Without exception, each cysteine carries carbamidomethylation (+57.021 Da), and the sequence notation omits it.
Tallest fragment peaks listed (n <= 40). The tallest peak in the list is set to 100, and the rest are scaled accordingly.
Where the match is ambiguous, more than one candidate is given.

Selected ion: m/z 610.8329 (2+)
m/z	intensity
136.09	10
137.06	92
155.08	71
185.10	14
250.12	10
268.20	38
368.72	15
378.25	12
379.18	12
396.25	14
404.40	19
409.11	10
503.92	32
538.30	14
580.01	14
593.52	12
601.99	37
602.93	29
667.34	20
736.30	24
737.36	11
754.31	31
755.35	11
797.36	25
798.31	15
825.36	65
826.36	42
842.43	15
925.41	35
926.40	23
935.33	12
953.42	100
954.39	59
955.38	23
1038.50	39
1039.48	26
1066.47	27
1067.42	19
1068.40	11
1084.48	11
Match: R[+10.0083]LEEESAQLK[+8.0142]
Confidence in the match: 0.99
Modifications: a heavy SILAC label on R1 and a heavy SILAC label on K10
Formula: C38[13C]12H87N9[15N]6O19
Precursor mass error: -1.2 ppm
Share of listed intensity explained: 69%
Cleavages seen: 7 of 9
Protein match: Rab GTPase-activating protein 1 (RABGAP1, Q9Y3P9)
Organism: Homo sapiens
Order taken from the database: R1-E3
What each peak is:
mz,ion
953.42,b8
137.06,y1-H2O
155.08,y1
825.36,b7
954.39,b8 isotope
826.36,b7 isotope
268.20,y2
601.99,precursor-H2O++
754.31,b6
1066.47,b9
797.36,a7
736.30,b6-H2O
667.34,b5
1067.42,b9 isotope
538.30,b4
396.25,y3
379.18,y3-NH3
378.25,y3-H2O
935.33,b8-H2O
737.36,b6-H2O isotope
755.35,b6 isotope
250.12,y2-H2O
409.11,b3

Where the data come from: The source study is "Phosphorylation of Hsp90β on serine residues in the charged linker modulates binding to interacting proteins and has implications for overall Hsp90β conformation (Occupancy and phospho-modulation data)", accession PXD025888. The sample comes from Homo sapiens. MS/MS acquired on Orbitrap Fusion. Fragments were measured at unit resolution, so match them within 0.5 m/z.